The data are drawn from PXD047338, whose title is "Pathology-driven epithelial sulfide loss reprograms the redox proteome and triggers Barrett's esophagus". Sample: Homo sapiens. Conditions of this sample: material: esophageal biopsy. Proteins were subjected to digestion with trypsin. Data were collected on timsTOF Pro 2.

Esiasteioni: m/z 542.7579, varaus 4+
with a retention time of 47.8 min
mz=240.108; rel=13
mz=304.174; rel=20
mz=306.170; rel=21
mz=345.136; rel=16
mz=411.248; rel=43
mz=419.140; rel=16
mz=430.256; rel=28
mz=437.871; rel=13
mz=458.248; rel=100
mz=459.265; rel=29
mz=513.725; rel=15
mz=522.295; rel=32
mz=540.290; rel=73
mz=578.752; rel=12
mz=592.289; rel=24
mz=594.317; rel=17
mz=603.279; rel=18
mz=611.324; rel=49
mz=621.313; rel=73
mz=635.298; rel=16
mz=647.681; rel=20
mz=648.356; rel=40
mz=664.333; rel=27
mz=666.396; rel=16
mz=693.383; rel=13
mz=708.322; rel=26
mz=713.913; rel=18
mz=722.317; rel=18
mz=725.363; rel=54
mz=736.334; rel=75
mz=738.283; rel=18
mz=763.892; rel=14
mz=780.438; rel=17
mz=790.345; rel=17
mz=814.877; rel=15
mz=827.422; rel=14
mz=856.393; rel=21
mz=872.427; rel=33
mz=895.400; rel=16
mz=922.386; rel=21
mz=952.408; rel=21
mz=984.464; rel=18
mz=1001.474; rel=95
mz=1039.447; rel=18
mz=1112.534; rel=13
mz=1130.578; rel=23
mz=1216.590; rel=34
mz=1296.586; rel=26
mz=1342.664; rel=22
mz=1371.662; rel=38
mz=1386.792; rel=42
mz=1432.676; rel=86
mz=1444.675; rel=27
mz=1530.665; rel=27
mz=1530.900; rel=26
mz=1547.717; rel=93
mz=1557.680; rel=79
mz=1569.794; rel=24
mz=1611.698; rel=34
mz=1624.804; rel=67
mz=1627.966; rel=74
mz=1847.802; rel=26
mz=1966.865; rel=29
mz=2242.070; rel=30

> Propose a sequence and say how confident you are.
RFPGYDSESKEFNAEVHR
Probability correct: 99%

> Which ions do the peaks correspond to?
y3 +VHR (411.248) | y4 +E (540.290) | y5 +A (611.324) | y5^2 (306.170) | y6 +N (725.363) | y7 +F (872.427) | y8 +E (1001.474) | y10 +SK (1216.590) | y12 +SE (1432.676) | y13 +D (1547.717) | b2 +RF (304.174) | b4 +PG (458.248) | b5 +Y (621.313) | b6 +D (736.334) | b8 +SE (952.408) | b9 +S (1039.447) | b11 +KE (1296.586) | b12^2 +F (722.317) | b13 +N (1557.680) | b14^2 +A (814.877) | y8-17 (984.464) | y9-17 (1112.534) | y11-18^2 (664.333) | y12-17^2 (708.322) | y13-17 (1530.665) | y16-17 (1847.802) | b14-17 (1611.698) | a4 (430.256) | internal DSES (419.140)

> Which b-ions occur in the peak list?
b2, b4, b5, b6, b8, b9, b11, b12, b13 and b14.

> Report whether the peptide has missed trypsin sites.
The count is 2, after R1 and K10.